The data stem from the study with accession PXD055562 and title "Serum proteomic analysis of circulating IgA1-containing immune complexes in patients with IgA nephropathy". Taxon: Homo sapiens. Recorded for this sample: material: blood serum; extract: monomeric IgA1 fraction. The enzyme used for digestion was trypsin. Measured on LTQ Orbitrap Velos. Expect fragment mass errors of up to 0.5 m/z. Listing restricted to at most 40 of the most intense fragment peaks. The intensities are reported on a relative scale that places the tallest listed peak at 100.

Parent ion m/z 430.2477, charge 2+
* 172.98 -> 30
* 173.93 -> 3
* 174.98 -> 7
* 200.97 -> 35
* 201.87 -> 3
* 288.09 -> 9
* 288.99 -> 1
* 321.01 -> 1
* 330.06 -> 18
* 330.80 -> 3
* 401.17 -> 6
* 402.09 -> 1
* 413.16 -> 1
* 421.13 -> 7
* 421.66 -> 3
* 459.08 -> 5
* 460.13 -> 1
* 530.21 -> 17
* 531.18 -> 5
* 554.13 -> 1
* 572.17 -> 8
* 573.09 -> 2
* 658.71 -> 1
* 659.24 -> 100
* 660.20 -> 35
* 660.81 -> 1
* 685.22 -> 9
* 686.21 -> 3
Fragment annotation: 659.24 y6, 330.06 y6 2+, 200.97 b2, 172.98 a2, 421.13 precursor-H2O 2+, 660.20 y6 13C
Peptide call: LSKELQAA - 90%
Modifications: none
Bonds covered: 1 of 7
Species: Homo sapiens
Observed mass: 858.481 Da
Stretches of unproven order: L1-S2, K3-A8